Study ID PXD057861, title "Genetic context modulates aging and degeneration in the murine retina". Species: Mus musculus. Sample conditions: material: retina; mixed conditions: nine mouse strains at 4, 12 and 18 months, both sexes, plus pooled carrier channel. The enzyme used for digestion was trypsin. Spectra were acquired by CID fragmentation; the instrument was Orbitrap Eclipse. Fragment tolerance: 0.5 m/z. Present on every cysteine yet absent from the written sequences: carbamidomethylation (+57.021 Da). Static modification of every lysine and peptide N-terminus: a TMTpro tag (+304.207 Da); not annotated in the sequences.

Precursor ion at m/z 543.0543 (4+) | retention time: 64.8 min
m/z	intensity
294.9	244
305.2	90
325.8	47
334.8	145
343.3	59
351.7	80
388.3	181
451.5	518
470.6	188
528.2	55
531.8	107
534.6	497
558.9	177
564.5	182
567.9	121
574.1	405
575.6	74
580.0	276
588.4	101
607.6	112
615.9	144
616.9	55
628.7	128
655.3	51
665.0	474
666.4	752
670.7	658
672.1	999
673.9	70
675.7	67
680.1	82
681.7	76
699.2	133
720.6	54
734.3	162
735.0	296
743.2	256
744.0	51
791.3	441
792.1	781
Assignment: LMSFRPICSANHK, probability 0.99
Monoisotopic mass: 2168.1844 Da
Explained intensity: 27%
Bonds covered: 7 of 12
Protein: Beta-crystallin A1 (Cryba1, P02525)
Protein positions: 93-105
Organism: Mus musculus
Residues the ladder does not order: L1-R5, P6-I7
Fragment assignments:
294.9  y2^2+
351.7  y3^2+
451.5  y1
470.6  b5^2+
574.1  b12^3+
575.6  b7^2+
588.4  y2
615.9  y8^2+
655.3  b8^2+
699.2  b9^2+
734.3  b10^2+
791.3  b11^2+